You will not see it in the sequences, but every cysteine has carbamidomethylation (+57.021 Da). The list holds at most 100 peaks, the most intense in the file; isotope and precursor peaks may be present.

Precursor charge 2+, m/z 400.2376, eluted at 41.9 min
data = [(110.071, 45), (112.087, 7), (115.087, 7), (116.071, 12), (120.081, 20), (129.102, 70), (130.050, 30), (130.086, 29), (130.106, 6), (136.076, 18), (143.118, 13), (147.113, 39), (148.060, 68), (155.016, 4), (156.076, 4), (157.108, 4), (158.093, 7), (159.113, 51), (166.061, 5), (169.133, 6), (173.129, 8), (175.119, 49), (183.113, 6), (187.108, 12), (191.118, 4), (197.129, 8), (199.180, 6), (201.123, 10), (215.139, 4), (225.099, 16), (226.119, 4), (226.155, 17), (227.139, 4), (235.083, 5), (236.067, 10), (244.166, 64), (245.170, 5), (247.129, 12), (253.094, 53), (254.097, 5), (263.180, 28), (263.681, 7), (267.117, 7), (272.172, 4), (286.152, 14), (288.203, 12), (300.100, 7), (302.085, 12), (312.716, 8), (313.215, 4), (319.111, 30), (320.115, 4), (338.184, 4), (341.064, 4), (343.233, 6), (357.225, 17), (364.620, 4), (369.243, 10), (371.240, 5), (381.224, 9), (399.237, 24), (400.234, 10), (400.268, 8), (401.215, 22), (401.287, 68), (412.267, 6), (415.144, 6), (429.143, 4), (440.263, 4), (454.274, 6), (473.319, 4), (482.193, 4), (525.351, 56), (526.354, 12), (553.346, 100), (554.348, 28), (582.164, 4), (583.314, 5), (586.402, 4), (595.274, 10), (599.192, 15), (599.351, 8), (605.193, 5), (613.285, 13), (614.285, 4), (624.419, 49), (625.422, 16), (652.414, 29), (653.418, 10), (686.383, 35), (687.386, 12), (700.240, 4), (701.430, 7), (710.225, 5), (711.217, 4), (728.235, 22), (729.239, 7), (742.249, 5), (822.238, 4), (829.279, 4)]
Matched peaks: b5 at 553.35, y1 at 148.06, a5 at 525.35, a6 at 624.42, y6 at 686.38, y1-H2O at 130.05, b6 at 652.41, b5 iso1 at 554.35, b3 at 357.23, a6 iso1 at 625.42, y6 iso1 at 687.39, a5 iso1 at 526.35, y2 at 247.13, b6 iso1 at 653.42, parent^2 at 400.23, b2 at 201.12, y5 at 599.35, a2 at 173.13, immonium R-NH3 at 112.09, b2-H2O at 183.11, b4 at 454.27, SRPV internal at 440.26
First choice: LSRPVVE
Probability correct: 0.98
Close rivals: none close
Mods: none
Chemical formula: C35H62N10O11
Matched intensity: 34%
Cleavages seen: 6 of 6
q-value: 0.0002
Precursor neutral mass: 798.461 Da
Order not fixed by the main ion series: none

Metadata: Proteins were cut into peptides with trypsin. Peptides were fragmented with HCD and the spectra were recorded on Orbitrap Exploris 480.